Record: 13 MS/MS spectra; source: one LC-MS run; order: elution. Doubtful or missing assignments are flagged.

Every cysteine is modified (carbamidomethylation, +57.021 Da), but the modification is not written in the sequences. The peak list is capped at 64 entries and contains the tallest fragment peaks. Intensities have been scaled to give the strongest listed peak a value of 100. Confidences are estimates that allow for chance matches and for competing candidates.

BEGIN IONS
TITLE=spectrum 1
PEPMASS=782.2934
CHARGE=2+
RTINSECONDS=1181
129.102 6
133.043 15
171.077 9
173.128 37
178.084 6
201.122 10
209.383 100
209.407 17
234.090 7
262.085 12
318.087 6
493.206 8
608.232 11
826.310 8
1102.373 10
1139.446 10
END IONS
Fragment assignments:
129.102 y1-H2O
133.043 imm(C(cam))
173.128 a2
201.122 b2
493.206 y4
608.232 y5
826.310 y7
1102.373 y9
Top candidate: SICTEM(+15.99)AM(+15.99)DGCEK
Estimated probability: 90%

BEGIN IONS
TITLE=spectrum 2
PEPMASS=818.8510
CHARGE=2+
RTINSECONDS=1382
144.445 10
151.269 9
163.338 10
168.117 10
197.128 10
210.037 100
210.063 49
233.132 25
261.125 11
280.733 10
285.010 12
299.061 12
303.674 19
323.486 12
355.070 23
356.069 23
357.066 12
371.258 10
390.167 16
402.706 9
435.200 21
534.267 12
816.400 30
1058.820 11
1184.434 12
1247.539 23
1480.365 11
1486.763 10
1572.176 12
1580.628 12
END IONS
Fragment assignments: -
Top candidate: not identified

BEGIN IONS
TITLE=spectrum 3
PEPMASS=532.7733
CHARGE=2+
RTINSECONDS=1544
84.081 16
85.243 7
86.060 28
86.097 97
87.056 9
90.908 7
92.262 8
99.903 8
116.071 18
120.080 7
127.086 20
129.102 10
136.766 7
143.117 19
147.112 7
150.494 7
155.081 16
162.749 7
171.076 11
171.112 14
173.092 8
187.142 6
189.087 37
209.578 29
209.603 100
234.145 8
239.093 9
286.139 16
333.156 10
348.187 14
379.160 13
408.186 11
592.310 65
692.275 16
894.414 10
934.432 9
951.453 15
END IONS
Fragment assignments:
84.081 imm(K-NH3)
86.097 imm(L/I)
87.056 imm(N)
120.080 imm(F)
129.102 y1-H2O
143.117 a2
147.112 y1
171.112 b2
234.145 y2
348.187 y3
592.310 y5
934.432 y9-NH3
951.453 y9
Top candidate: LGSNTPFNSK
Estimated probability: 95%

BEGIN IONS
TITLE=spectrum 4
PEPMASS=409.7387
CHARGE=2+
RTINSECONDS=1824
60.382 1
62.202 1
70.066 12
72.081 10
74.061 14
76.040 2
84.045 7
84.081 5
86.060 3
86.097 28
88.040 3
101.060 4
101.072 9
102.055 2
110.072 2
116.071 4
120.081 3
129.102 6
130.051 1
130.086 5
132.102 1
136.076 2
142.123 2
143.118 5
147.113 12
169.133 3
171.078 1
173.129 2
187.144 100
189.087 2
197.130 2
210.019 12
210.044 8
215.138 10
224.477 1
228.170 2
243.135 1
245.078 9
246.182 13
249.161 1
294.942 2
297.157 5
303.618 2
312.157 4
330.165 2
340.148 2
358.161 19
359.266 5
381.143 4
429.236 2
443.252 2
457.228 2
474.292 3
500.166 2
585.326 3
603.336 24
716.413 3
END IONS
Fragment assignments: -
Top candidate: none found

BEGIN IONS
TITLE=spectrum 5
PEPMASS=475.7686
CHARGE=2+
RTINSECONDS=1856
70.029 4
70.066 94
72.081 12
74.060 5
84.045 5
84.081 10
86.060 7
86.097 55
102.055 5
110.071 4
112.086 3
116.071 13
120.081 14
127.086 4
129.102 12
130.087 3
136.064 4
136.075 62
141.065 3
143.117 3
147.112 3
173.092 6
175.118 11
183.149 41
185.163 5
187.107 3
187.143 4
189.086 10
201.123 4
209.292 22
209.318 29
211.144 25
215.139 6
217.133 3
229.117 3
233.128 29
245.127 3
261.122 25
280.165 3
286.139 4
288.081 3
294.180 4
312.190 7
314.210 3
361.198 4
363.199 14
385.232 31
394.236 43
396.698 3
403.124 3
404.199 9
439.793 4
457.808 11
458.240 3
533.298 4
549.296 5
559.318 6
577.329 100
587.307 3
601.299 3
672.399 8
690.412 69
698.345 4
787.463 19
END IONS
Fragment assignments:
70.066 imm(P)
74.060 imm(T)
86.097 imm(L/I)
112.086 imm(R-NH3)
136.075 imm(Y)
175.118 y1
183.149 int. PL-CO
187.143 int. LT-CO
189.086 int. TS
211.144 int. PL
215.139 int. LT
233.128 a2
245.127 y2-NH3
261.122 b2
280.165 y5-H2O++
294.180 int. PLT-H2O
312.190 int. PLT
363.199 y3
385.232 y7-H2O++
394.236 y7++
559.318 y5-H2O
577.329 y5
672.399 y6-H2O
690.412 y6
787.463 y7
Top candidate: YPLTITSR
Estimated probability: 80%
Other contenders: anything else - 20%

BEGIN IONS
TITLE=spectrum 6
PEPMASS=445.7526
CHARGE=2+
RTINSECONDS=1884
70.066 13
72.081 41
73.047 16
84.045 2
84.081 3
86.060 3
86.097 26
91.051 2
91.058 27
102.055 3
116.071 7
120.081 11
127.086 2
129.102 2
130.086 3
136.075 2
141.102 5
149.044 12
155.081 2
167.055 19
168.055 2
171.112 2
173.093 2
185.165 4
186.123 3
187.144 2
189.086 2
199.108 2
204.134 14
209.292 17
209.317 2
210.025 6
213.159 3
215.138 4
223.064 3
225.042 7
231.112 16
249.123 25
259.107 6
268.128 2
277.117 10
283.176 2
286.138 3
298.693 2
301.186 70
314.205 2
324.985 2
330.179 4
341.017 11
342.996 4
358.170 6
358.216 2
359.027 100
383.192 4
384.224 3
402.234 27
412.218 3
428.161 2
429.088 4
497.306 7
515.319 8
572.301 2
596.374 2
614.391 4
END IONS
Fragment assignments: -
Top candidate: no peptide assigned

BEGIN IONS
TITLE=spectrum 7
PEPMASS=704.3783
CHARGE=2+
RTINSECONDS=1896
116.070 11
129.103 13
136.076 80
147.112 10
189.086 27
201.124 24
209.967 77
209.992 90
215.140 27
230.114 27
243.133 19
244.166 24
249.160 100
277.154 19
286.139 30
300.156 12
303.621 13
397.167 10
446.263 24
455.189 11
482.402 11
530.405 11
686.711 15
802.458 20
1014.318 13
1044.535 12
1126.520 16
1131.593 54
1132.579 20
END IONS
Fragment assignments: -
Top candidate: no reliable match

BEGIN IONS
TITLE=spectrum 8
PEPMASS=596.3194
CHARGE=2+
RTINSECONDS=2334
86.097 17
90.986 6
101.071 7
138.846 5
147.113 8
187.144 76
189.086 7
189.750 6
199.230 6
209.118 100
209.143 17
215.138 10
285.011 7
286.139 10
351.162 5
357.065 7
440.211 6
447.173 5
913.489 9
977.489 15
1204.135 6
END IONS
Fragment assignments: -
Top candidate: not identified

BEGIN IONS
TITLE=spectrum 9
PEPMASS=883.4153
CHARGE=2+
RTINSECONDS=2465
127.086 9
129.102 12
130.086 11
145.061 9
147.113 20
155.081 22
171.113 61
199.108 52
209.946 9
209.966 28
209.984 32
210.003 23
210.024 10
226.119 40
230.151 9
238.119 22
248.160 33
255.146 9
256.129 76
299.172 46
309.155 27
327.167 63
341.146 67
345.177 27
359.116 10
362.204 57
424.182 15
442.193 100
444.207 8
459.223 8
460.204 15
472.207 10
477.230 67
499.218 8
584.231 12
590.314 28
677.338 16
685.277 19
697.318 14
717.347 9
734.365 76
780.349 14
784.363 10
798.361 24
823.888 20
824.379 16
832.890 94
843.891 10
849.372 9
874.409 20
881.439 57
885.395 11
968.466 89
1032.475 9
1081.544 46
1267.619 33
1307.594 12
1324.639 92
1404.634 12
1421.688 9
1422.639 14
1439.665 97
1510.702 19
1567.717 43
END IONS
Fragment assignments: -
Top candidate: none found

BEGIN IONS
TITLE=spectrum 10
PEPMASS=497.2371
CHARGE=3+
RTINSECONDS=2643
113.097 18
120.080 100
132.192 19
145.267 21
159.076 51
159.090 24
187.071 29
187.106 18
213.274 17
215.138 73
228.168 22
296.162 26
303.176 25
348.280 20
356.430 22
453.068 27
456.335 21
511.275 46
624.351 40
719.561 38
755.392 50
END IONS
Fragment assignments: -
Top candidate: no peptide assigned

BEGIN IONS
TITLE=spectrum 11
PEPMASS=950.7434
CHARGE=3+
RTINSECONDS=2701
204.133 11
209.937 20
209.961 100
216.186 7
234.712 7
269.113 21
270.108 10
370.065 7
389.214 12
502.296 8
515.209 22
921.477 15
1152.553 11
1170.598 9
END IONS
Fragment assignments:
204.133 y2
389.214 y4
502.296 y5
921.477 y9
Top candidate: NQGQCGGCWSFSTTGATEGAQYLANGK
Estimated probability: 60%
Other contenders: anything else - 40%

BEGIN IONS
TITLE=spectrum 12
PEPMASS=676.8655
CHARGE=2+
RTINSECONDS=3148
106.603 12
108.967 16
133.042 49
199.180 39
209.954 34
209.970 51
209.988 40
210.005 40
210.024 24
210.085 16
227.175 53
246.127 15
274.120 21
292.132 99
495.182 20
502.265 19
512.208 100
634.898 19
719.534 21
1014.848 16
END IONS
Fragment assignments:
133.042 imm(C(cam))
199.180 a2
227.175 b2
274.120 y2-H2O
292.132 y2
502.265 y4
512.208 int. PNQGD
Top candidate: IIIPNQGDPICI
Estimated probability: 85%
Other contenders: anything else - 15%

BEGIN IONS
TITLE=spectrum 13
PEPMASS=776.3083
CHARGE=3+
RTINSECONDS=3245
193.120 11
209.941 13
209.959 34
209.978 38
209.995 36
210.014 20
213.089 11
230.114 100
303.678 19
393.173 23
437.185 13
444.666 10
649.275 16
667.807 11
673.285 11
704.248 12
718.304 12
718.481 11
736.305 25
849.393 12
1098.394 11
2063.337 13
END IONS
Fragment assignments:
213.089 y2-NH3
230.114 y2
393.173 y3
Top candidate: QYNDGGSNCGVGYDFNWYPN
Estimated probability: 60%
Other contenders: anything else - 40%

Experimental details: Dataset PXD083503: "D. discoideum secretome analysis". The material is from Dictyostelium discoideum. The study asks which proteins starved Dictyostelium discoideum amoebae secrete, to list candidate bacteriolytic effectors acting against Pseudomonas aeruginosa. Secreted proteins from a cell-free supernatant of starved cells were identified by LC-MS/MS in a single run. The sample: material: culture supernatant (secretome); treatment: starvation; time: 6 h; medium: phosphate buffer-sorbitol with 100 µM CaCl2. Protease: trypsin. Measurements were performed with Q Exactive as the instrument.